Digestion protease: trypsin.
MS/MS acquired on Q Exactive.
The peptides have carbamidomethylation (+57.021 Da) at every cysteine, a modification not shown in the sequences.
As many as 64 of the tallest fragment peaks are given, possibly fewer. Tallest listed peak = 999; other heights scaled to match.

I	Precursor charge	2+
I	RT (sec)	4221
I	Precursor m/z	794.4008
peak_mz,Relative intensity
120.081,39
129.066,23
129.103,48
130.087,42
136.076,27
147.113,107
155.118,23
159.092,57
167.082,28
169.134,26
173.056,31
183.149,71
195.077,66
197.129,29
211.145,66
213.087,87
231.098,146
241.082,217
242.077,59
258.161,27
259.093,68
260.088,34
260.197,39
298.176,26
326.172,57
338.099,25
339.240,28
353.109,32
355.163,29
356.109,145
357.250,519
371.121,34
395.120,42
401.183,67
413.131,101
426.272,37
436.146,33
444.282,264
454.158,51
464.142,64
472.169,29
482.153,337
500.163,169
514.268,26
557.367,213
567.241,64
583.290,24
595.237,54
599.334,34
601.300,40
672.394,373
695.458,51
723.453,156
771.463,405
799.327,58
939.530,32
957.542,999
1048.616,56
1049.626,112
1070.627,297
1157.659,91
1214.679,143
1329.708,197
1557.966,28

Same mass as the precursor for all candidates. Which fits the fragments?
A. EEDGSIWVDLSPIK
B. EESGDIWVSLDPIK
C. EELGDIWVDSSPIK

Best fit: A

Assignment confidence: confident, 99%
Assignments: 147.113 y1+ | 260.197 y2+ | 357.250 y3+ | 444.282 y4+ | 557.367 y5+ | 672.394 y6+ | 771.463 y7+ | 957.542 y8+ | 1070.627 y9+ | 1157.659 y10+ | 1214.679 y11+ | 1329.708 y12+ | 259.093 b2+ | 129.103 y1-H2O+ | 130.087 y1-NH3+ | 339.240 y3-H2O+ | 426.272 y4-H2O+ | 939.530 y8-H2O+ | 599.334 y11-NH3++ | 241.082 b2-H2O+ | 356.109 b3-H2O+ | 413.131 b4-H2O+ | 500.163 b5-H2O+ | 799.327 b7-H2O+ | 231.098 a2+ | 173.056 DG internal | 183.149 PI-CO internal | 211.145 PI internal | 242.077 DGS-H2O internal | 260.088 DGS internal | 298.176 LSP internal | 401.183 WVD internal | 514.268 IWVD internal | 159.092 imm(W)